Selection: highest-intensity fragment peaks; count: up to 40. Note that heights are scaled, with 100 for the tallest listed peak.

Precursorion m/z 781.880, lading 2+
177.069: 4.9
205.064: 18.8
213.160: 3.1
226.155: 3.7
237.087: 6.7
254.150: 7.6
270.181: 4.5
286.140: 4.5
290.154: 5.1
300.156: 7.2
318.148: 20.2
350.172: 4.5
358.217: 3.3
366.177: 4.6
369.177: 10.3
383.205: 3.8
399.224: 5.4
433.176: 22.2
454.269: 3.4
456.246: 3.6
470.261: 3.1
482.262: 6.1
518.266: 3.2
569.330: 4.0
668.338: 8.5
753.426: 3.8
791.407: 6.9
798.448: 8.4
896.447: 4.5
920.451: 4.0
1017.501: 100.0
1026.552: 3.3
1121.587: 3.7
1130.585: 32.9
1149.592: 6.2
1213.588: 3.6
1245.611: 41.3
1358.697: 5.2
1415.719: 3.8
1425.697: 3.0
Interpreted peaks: 177.069 a2 | 205.064 b2 | 237.087 y1 | 254.150 b3-CH4SO | 286.140 internal GID | 290.154 a3 | 300.156 internal GEL | 318.148 b3 | 350.172 y2 | 369.177 b4-CH4SO | 383.205 internal PER | 399.224 internal GIDL | 433.176 b4 | 482.262 b5-CH4SO | 668.338 internal PERVGE | 791.407 y6 | 920.451 y7 | 1017.501 y8 | 1130.585 y9 | 1149.592 b11-CH4SO | 1213.588 b11 | 1245.611 y10 | 1358.697 y11 | 1415.719 y12
Match: M[+15.9949]GIDLPERVGELW[+31.9898], probability 0.90
Formula: C68H107N17O23S | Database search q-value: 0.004 | Source protein: Aspartic protease 4 (asp-4, Q21966) | Residues: 374-386 | Protein's organism: Caenorhabditis elegans | Neutral mass: 1561.745 Da | Order not fixed by the main ion series: R8-E11

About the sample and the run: Organism: Caenorhabditis elegans. Conditions of this sample: strain: syp-4::ha(ie29); gfp::cosa-1(meIs8); genotype: HA-tagged SYP-4, GFP-tagged COSA-1; material: meiotic nuclei from germline; time: young adult (48 hours after L1); medium: peptone-enriched nematode growth medium with E. coli OP50; treatment: bait: anti-HA antibody (SYP-4::HA); extract: anti-HA immunoprecipitation, in-gel digestion. The digestion used chymotrypsin.